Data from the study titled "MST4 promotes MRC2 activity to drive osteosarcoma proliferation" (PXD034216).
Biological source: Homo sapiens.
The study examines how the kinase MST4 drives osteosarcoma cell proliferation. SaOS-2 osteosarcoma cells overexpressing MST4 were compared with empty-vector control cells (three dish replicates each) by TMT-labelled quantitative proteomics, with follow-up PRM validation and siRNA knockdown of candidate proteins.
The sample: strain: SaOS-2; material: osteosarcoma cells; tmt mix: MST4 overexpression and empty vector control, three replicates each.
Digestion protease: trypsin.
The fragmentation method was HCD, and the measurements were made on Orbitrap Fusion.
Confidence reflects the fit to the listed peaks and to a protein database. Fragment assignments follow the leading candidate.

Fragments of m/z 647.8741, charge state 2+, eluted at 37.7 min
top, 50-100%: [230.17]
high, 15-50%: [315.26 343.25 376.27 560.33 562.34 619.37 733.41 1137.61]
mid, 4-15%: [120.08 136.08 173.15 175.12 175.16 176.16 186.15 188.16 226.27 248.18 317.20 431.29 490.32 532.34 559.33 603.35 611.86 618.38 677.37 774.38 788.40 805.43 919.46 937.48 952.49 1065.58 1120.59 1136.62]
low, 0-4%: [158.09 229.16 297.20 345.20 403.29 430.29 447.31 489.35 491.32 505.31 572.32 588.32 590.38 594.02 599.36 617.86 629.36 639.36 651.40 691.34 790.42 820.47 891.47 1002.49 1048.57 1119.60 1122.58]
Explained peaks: {"tag ion": 230.17, "y1": 376.27, "y3": 562.34, "b1": 343.25, "b4": 733.41, "a1": 315.26, "y6": 952.49, "imm(F)": 120.08, "b2": 490.32, "b3": 618.38, "y4": 677.37, "y5": 805.43, "y5-NH3": 788.40, "b6": 919.46, "y2": 505.31, "parent-NH3++": 639.36, "a3": 590.38, "b5": 790.42}
Sequence: (+229.16)-LFQDGEK(+229.16) (0.99)
Molecular formula: C53[13C]8H97N11[15N]2O17
Precursor error: +0.2 ppm
Explained intensity: 51%
Bonds covered: 6 of 6
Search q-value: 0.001
Precursor neutral mass: 1293.734 Da